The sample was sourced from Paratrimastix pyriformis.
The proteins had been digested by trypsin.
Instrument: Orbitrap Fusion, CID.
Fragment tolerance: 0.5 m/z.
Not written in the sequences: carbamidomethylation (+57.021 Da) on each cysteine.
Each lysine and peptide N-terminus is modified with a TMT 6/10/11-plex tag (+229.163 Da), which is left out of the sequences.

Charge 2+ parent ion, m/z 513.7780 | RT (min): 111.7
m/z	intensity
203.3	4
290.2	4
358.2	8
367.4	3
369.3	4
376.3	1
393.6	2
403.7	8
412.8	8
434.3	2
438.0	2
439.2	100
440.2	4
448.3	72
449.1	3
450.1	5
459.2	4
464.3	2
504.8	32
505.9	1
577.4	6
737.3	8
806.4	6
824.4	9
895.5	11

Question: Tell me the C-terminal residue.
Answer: Leucine or isoleucine (L/I)

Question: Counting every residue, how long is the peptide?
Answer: 7 residues long.

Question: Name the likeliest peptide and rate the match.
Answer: YALCSAL
Certainty: very strong, 99%

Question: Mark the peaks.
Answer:
504.8 → precursor-H2O^2
895.5 → b6
824.4 → b5
737.3 → b4
577.4 → b3
806.4 → b5-H2O
450.1 → y4
290.2 → y3
203.3 → y2
464.3 → b2

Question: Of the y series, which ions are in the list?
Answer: y2, y3 and y4.

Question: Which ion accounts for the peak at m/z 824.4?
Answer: The peak at m/z 824.4 belongs to b5, i.e. the first 5 residues (YALCS), charge 1+.